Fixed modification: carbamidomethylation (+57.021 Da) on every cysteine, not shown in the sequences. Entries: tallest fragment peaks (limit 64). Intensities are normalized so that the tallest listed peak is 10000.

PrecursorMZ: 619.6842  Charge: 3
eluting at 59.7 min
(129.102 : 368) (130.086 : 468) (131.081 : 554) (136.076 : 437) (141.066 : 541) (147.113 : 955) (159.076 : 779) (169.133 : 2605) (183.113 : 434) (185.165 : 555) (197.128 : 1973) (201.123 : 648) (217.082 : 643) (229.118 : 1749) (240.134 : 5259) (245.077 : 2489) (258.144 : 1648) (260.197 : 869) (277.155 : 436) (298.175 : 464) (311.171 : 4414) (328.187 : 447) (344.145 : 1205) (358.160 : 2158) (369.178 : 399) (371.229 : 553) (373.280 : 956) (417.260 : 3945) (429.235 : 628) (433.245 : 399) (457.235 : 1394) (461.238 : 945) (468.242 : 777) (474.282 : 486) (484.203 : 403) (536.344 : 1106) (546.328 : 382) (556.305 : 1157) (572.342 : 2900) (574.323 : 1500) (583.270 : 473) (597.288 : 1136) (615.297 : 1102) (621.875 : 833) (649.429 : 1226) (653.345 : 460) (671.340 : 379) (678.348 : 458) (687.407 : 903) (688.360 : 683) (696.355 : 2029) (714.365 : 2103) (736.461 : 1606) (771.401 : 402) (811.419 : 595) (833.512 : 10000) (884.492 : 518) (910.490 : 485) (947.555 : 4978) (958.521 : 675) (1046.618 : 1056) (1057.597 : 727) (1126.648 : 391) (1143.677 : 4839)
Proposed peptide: GTVLDQ[Deamidated]VPVNPSLYLIK 99%
Modified residues: deamidation on Q6; Molecular formula: C86H141N19O26; Calculated monoisotopic mass: 1856.0295 Da; Precursor mass error: +0.7 ppm; Cleavages seen: 14 of 16; Neutral mass: 1856.031 Da
Peak assignments: 147.113 is y1+; 260.197 is y2+; 373.280 is y3+; 536.344 is y4+; 649.429 is y5+; 736.461 is y6+; 833.512 is y7+; 417.260 is y7++; 947.555 is y8+; 474.282 is y8++; 1046.618 is y9+; 1143.677 is y10+; 572.342 is y10++; 621.875 is y11++; 159.076 is b2+; 258.144 is b3+; 371.229 is b4+; 615.297 is b6+; 714.365 is b7+; 811.419 is b8+; 910.490 is b9+; 129.102 is y1-H2O+; 130.086 is y1-NH3+; 1126.648 is y10-NH3+; 141.066 is b2-H2O+; 240.134 is b3-H2O+; 468.242 is b5-H2O+; 597.288 is b6-H2O+; 696.355 is b7-H2O+; 131.081 is a2+; 169.133 is int(VP-CO); 183.113 is int(TV-H2O); 197.128 is int(VP); 201.123 is int(TV); 217.082 is int(DQ[Deamidated]-CO); 229.118 is int(LD); 245.077 is int(DQ[Deamidated]); 277.155 is int(LY); 298.175 is int(PSL); 311.171 is int(PVN); 328.187 is int(VLD); 344.145 is int(DQ[Deamidated]V); 358.160 is int(LDQ[Deamidated]); 429.235 is int(TVLD); 461.238 is int(PSLY); 574.323 is int(PSLYL); 687.407 is int(PSLYLI); 136.076 is imm Y

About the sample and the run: Sample: Homo sapiens. Cleavage enzyme: trypsin. Fragmentation was carried out by HCD.